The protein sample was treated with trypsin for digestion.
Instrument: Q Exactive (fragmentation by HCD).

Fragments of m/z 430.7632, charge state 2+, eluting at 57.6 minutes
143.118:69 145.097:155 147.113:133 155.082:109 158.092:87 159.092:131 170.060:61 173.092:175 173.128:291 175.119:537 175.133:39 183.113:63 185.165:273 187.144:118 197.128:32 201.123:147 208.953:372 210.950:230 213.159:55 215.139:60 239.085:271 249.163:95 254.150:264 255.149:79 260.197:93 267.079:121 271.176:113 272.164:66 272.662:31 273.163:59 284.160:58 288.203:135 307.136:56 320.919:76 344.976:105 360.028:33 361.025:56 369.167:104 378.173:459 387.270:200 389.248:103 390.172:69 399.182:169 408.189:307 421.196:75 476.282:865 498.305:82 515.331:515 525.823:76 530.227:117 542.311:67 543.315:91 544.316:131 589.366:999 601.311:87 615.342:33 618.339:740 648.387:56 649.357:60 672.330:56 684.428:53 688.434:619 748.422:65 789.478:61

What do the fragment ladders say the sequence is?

Given a precursor m/z of 430.7632 and a charge of 2+, the neutral mass equals 859.512 Da.

y-ion ladder, read starting at the C-terminus, from H2O plus a proton (19.018):
y1 175.119: +156.101 = R
y2 288.203: +113.084 = L/I
y3 389.248: +101.045 = T
y4 476.282: +87.034 = S
y5 589.366: +113.084 = L/I
y6 688.434: +99.068 = V
y7 789.478: +101.044 = T
Subtract the last y ion from the whole peptide (MH+): 71.04 = A

The matched sequence, ATVLSTLR, has a theoretical mass of 859.513 Da. The steps do not tell L from I, so the letters chosen there are not shown by the ladders.

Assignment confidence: 99%
Peaks accounted for:
145.097	a2
155.082	b2-18
158.092	y1-17
173.092	b2
175.119	y1
254.150	b3-18
271.176	y2-17
288.203	y2
389.248	y3
476.282	y4
589.366	y5
688.434	y6
789.478	y7